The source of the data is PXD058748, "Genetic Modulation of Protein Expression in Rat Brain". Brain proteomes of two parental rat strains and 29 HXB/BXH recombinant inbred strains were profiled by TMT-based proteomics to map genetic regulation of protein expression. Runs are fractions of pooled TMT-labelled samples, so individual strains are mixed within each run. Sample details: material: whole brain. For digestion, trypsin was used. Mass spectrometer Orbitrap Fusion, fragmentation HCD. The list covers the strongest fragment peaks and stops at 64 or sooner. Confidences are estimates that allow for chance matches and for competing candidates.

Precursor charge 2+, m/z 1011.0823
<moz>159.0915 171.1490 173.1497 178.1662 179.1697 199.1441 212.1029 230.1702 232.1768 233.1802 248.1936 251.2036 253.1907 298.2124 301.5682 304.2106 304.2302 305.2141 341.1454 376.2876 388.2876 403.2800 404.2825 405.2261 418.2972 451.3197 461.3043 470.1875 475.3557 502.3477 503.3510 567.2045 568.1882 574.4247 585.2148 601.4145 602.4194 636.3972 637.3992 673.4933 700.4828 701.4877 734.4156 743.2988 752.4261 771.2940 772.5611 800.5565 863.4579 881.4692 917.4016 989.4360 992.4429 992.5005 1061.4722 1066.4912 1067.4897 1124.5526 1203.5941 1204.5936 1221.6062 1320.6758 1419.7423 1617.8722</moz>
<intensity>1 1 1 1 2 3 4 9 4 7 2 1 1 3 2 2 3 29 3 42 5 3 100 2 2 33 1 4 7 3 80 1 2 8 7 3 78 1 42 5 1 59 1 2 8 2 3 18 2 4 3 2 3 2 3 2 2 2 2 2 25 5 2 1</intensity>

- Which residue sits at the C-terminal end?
  Lysine, symbol K.

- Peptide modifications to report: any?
  Yes, report a TMTpro tag on the N-terminus and a TMTpro tag on K12.

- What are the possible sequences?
  [TMTpro]-VVVVVPNEEDWK[TMTpro]
Probability correct: 99%
Runners-up: n/a

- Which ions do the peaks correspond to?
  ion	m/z
imm. W	159.0915
int. VV-CO	171.1490
int. VV	199.1441
int. PN	212.1029
int. VVV	298.2124
intact tag	305.2141
int. PNE	341.1454
a1+	376.2876
b1+	404.2825
y1+	451.3197
int. PNEE	470.1875
a2+	475.3557
b2+	503.3510
a3+	574.4247
int. PNEED	585.2148
b3+	602.4194
y2+	637.3992
a4+	673.4933
b4+	701.4877
y3-H2O+	734.4156
y3+	752.4261
int. PNEEDW	771.2940
a5+	772.5611
b5+	800.5565
y4-H2O+	863.4579
y4+	881.4692
y5-H2O+	992.5005
y6+	1124.5526
y7-H2O+	1203.5941
y7-H2O+ M+1	1204.5936
y7+	1221.6062
y8+	1320.6758
y9+	1419.7423
y11+	1617.8722

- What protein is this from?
  Heterogeneous nuclear ribonucleoprotein U-like protein 2 (Hnrnpul2, A6HZV0), residues 570 to 581.

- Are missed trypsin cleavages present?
  None.

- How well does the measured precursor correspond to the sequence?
  Calculated m/z: 1011.0818; error: +0.5 ppm.

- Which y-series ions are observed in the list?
  y1, y2, y3, y4, y6, y7, y8, y9 and y11.